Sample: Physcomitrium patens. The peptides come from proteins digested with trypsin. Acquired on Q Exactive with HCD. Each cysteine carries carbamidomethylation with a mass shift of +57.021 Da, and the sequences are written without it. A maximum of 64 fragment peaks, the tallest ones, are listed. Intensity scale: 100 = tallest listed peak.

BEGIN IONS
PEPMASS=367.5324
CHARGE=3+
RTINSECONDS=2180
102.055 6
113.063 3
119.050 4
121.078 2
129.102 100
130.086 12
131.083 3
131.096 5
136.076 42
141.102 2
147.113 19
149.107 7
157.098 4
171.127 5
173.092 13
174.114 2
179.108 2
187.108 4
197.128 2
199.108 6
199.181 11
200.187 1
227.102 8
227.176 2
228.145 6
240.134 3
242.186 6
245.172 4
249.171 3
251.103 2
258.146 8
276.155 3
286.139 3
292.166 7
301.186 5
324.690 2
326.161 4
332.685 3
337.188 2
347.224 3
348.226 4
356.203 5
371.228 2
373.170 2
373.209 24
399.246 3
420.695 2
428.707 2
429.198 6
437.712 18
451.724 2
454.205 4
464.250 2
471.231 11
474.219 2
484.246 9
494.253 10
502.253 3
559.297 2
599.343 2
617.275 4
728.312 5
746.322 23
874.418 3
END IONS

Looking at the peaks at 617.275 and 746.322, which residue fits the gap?
A difference of 129.047 is observed; it matches glutamate (E), residue mass 129.043.

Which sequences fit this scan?
LLKEDEPEK, 99%

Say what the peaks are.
[(147.113, "y1"), (276.155, "y2"), (373.209, "y3"), (187.108, "y3++"), (502.253, "y4"), (617.275, "y5"), (746.322, "y6"), (874.418, "y7"), (437.712, "y7++"), (494.253, "y8++"), (227.176, "b2"), (599.343, "b5"), (129.102, "y1-H2O"), (130.086, "y1-NH3"), (258.146, "y2-H2O"), (484.246, "y4-H2O"), (728.312, "y6-H2O"), (428.707, "y7-H2O++"), (429.198, "y7-NH3++"), (199.181, "a2"), (371.228, "internal-LKE"), (373.170, "internal-KED"), (102.055, "Imm-E")]

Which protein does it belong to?
Large ribosomal subunit protein uL18 C-terminal eukaryotes domain-containing protein (LOC112295058, A0A7I4DEL7), residues 233 to 241 (shared; other genes: 3).

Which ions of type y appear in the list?
y1, y2, y3, y4, y5, y6, y7 and y8.

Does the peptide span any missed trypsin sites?
The number of missed sites is 1: after K3.